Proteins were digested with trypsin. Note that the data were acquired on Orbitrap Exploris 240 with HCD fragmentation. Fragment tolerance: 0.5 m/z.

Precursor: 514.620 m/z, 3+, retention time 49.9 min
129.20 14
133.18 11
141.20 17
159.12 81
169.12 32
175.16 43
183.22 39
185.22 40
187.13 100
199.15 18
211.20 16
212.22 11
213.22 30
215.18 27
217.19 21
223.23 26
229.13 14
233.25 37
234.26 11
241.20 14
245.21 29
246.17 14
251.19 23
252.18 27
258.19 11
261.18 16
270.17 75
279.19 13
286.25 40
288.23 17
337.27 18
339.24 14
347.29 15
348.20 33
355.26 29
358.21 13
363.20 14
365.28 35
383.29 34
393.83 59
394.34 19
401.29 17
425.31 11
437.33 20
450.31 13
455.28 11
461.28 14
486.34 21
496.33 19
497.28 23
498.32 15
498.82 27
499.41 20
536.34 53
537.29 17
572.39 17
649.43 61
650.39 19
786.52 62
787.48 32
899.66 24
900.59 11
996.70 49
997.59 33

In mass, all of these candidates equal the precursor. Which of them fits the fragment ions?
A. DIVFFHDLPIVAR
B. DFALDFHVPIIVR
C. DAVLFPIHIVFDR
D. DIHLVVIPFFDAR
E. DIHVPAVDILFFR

Candidate C. b and y ions matched to peaks: 4 for A, 1 for B, 13 for C, 5 for D and 7 for E.

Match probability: 99%
Ions assigned: b2 = 187.13 | a2 = 159.12 | y6 = 786.52 | y5 = 649.43 | y6^2 = 393.83 | y4 = 536.34 | y8 = 996.70 | y1 = 175.16 | b3 = 286.25 | y8 13C = 997.59 | y6 13C = 787.48 | b2-18 = 169.12 | y8^2 = 498.82 | y7 = 899.66 | y3 = 437.33 | y5 13C = 650.39 | y9^2 = 572.39 | y4 13C = 537.29 | y7^2 = 450.31 | a3 = 258.19 | y7 13C = 900.59